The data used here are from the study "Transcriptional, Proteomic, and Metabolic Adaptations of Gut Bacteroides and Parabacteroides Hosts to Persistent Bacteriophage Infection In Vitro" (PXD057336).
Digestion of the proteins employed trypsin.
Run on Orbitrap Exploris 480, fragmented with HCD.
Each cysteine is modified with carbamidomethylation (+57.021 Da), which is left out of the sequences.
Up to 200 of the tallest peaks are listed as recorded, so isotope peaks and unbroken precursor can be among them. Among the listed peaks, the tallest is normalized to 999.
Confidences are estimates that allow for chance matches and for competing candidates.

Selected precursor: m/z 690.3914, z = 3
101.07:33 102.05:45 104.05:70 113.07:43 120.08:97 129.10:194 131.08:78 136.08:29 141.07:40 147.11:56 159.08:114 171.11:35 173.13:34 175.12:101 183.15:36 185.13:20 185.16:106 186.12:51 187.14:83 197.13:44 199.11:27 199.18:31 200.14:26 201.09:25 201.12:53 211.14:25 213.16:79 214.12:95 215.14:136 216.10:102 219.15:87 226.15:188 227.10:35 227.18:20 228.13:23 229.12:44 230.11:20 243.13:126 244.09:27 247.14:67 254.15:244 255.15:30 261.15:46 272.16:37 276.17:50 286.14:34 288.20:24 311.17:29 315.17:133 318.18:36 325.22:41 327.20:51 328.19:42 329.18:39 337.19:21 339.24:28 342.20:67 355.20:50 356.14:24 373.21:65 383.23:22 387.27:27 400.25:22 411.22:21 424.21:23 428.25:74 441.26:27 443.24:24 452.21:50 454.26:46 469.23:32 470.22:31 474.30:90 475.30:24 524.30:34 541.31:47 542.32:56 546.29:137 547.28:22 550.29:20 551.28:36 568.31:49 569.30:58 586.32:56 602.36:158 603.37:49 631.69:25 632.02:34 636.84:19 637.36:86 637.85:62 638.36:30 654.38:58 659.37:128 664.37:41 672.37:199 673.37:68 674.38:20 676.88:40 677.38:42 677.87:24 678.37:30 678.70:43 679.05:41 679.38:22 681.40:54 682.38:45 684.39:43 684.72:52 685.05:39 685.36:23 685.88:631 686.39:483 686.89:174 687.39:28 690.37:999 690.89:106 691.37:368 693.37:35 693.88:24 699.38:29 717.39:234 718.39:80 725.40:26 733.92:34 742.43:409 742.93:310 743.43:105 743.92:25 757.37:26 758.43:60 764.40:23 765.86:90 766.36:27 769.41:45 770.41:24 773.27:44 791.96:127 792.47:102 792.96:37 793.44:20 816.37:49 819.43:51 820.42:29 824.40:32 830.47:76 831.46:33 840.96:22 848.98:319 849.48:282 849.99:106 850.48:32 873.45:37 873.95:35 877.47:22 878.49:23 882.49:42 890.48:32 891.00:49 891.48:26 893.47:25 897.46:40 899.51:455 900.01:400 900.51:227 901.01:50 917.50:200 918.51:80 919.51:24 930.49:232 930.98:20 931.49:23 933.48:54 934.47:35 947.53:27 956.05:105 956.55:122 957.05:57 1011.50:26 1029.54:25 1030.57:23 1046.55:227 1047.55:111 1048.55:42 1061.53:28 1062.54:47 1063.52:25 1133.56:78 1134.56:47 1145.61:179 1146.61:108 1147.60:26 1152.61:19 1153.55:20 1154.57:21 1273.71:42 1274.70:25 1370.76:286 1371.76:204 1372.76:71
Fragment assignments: 175.12 -> y1, 288.20 -> y2, 387.27 -> y3, 474.30 -> y4, 602.36 -> y5, 717.39 -> y6, 830.47 -> y7, 917.50 -> y8, 1046.55 -> y9, 1145.61 -> y10, 1273.71 -> y11, 637.36 -> y11²⁺, 1370.76 -> y12, 685.88 -> y12²⁺, 742.43 -> y13²⁺, 791.96 -> y14²⁺, 848.98 -> y15²⁺, 899.51 -> y16²⁺, 956.05 -> y17²⁺, 159.08 -> b2, 272.16 -> b3, 373.21 -> b4, 586.32 -> b6, 699.38 -> y6-H2O, 677.38 -> y12-NH3²⁺, 733.92 -> y13-NH3²⁺, 891.00 -> y16-NH3²⁺, 947.53 -> y17-NH3²⁺, 141.07 -> b2-H2O, 254.15 -> b3-H2O, 355.20 -> b4-H2O, 469.23 -> b5-H2O, 470.22 -> b5-NH3, 568.31 -> b6-H2O, 569.30 -> b6-NH3, 681.40 -> b7-H2O, 682.38 -> b7-NH3, 454.26 -> b9-NH3²⁺, 725.40 -> b14-H2O²⁺, 131.08 -> a2, 684.39 -> p-H2O³⁺, 173.13 -> int(SL-CO), 183.15 -> int(LP-CO), 185.16 -> int(VL-CO), 186.12 -> int(NV-CO), 187.14 -> int(TL-CO), 197.13 -> int(TL-H2O), 201.12 -> int(SL), 211.14 -> int(LP), 213.16 -> int(VL), 214.12 -> int(NV), 215.14 -> int(TL), 216.10 -> int(TN), 226.15 -> int(PK), 229.12 -> int(VE), 244.09 -> int(DQ), 311.17 -> int(LTN-H2O), 315.17 -> int(TNV), 325.22 -> int(PKV), 327.20 -> int(NVL), 329.18 -> int(LTN), 339.24 -> int(LPK), 428.25 -> int(LTNV), 654.38 -> int(PKVESL), 101.07 -> Q immonium, 102.05 -> E immonium, 255.15 -> b3-H2O iso1, 603.37 -> y5 iso1, 677.87 -> y12-NH3²⁺ iso1, 686.39 -> y12²⁺ iso1, 686.89 -> y12²⁺ iso2, 687.39 -> y12²⁺ iso3, 718.39 -> y6 iso1, 742.93 -> y13²⁺ iso1, 743.43 -> y13²⁺ iso2, 792.47 -> y14²⁺ iso1, 849.48 -> y15²⁺ iso1, 849.99 -> y15²⁺ iso2, 850.48 -> y15²⁺ iso3, 900.01 -> y16²⁺ iso1, 900.51 -> y16²⁺ iso2, 901.01 -> y16²⁺ iso3, 918.51 -> y8 iso1, 919.51 -> y8 iso2, 956.55 -> y17²⁺ iso1, 957.05 -> y17²⁺ iso2, 1047.55 -> y9 iso1, 1048.55 -> y9 iso2, 1146.61 -> y10 iso1, 1371.76 -> y12 iso1, 1372.76 -> y12 iso2
Ranked matches:
1) GTLTNVLPKVESLDQSVLR - confident, 99%
Modified residues: none
Formula: C90H157N25O30
Theoretical neutral mass: 2068.1528 Da
Matched intensity: 62%
Bond coverage: 17 of 18
Another precursor seems to contribute: LEVVTPEENMGDVIGDLNK (3+, m/z 691.35): 147.11 -> y1, 243.13 -> b2, 261.15 -> y2, 342.20 -> b3, 542.32 -> b5, 546.29 -> y5, 659.37 -> y6, 897.46 -> b8, 930.49 -> y9, 1011.50 -> b9, 1061.53 -> y10